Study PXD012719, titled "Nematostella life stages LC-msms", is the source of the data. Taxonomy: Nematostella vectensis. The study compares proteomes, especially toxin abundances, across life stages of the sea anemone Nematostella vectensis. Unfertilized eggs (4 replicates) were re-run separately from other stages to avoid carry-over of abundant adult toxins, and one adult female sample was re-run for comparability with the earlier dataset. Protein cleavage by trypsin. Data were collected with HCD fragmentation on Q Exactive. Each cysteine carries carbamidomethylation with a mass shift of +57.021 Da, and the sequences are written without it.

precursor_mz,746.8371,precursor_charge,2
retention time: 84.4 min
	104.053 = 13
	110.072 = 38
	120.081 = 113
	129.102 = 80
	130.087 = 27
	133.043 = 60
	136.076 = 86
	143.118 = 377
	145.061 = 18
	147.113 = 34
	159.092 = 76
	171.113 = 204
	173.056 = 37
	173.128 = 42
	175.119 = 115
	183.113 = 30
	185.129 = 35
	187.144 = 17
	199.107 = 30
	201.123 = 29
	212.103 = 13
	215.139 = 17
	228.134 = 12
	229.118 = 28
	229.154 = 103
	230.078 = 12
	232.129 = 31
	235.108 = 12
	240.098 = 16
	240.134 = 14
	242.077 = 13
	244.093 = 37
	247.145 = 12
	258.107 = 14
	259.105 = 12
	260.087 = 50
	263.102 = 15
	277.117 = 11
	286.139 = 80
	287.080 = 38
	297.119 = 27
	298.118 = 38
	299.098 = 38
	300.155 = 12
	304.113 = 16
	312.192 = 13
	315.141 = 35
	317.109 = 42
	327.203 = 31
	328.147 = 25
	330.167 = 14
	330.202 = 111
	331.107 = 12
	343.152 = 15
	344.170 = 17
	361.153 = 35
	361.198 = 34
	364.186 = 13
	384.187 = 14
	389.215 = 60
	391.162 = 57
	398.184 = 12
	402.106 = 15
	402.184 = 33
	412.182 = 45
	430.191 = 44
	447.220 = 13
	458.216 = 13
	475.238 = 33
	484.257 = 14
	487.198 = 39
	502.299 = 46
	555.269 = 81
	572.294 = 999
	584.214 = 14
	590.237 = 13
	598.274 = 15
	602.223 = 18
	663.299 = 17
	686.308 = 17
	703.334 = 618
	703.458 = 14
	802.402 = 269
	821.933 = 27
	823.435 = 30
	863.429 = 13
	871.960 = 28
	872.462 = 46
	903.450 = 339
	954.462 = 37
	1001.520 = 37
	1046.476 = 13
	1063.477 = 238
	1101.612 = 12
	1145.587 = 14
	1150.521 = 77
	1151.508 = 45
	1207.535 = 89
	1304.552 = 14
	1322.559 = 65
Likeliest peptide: GLDGSCTVMPNWR
How sure: 99%
Mods: only the fixed ones | Theoretical neutral mass: 1491.6599 Da | Mass error: -0.1 ppm | Explained intensity: 68% | Bond coverage: 11 of 12 | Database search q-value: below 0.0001 | Neutral mass: 1491.660 Da
Ions assigned:
- imm. M, 104.053
- imm. C(cam), 133.043
- a2, 143.118
- internal-GS, 145.061
- imm. W, 159.092
- b2, 171.113
- internal-DG, 173.056
- internal-TV-CO, 173.128
- y1, 175.119
- internal-TV-H2O, 183.113
- internal-TV, 201.123
- internal-PN, 212.103
- internal-LD, 229.118
- internal-DGS-H2O, 242.077
- internal-DGS, 260.087
- b3, 286.139
- y2-NH3, 344.170
- internal-CTV, 361.153
- y2, 361.198
- internal-PNW, 398.184
- b5-H2O, 412.182
- b5, 430.191
- y3-NH3, 458.216
- y3, 475.238
- y4-NH3, 555.269
- y4, 572.294
- y5-NH3, 686.308
- y5, 703.334
- y6, 802.402
- y7, 903.450
- y8, 1063.477
- y9, 1150.521
- y10, 1207.535
- y11-H2O, 1304.552
- y11, 1322.559